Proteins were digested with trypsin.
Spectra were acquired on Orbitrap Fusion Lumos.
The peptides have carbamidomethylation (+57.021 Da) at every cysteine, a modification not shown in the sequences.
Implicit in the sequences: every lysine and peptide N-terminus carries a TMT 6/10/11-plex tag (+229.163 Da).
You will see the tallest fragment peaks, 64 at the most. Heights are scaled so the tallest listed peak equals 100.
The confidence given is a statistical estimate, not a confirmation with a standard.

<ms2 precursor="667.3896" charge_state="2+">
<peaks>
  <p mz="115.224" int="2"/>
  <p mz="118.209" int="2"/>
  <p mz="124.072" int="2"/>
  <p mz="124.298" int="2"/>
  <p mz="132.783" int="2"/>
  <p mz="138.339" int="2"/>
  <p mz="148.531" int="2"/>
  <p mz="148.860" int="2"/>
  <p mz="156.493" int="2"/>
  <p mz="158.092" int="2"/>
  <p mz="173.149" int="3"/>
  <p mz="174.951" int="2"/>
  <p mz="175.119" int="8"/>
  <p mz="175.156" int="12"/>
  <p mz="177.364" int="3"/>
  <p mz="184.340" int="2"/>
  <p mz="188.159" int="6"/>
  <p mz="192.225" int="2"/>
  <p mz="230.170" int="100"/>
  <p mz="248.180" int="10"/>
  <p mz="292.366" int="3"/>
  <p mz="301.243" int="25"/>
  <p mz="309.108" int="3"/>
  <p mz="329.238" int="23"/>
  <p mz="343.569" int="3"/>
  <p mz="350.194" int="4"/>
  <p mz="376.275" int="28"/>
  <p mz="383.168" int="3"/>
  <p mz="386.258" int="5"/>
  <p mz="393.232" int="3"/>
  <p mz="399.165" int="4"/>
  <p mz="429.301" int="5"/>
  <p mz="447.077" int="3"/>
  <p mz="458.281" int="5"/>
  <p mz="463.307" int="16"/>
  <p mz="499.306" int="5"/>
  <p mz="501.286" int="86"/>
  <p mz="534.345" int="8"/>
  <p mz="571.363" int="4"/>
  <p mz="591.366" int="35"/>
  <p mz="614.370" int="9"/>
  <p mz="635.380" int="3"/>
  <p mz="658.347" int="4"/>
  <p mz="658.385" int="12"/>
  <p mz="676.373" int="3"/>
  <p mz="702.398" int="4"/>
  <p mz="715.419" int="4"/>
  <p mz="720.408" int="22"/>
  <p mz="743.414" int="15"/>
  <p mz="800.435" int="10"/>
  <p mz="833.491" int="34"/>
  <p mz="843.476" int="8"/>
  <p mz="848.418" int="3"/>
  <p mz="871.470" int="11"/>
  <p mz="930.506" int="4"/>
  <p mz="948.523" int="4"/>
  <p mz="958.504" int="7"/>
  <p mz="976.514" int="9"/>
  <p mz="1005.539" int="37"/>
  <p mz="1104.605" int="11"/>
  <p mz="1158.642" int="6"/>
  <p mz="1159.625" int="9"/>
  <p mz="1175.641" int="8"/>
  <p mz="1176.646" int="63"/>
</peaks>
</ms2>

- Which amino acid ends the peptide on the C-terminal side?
  Lysine, symbol K.

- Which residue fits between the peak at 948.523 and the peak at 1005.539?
  Subtraction gives 57.016, which matches the residue mass of glycine (G) (57.021).

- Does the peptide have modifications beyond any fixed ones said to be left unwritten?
  No modification to report.

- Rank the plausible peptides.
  {"VGDIEGASK": "99%"}

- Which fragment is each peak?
  * 230.17 = tag ion
* 501.29 = b3
* 1005.54 = y8
* 591.37 = y4
* 833.49 = y6
* 376.28 = y1
* 301.24 = a1
* 329.24 = b1
* 720.41 = y5
* 463.31 = y2
* 743.41 = b5
* 658.39 = p-H2O 2+
* 871.47 = b7
* 800.44 = b6
* 614.37 = b4
* 843.48 = a7
* 534.35 = y3
* 958.50 = b8
* 386.26 = b2
* 702.40 = y5-H2O
* 948.52 = y7
* 715.42 = a5
* 930.51 = y7-H2O

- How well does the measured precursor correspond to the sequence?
  The error is -0.6 ppm relative to the theoretical m/z of 667.3900.

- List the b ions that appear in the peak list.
  b1, b2, b3, b4, b5, b6, b7 and b8.

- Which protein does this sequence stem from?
  Leucine-rich PPR motif-containing protein, mitochondrial (Lrpprc, Q6PB66), residues 209 to 217.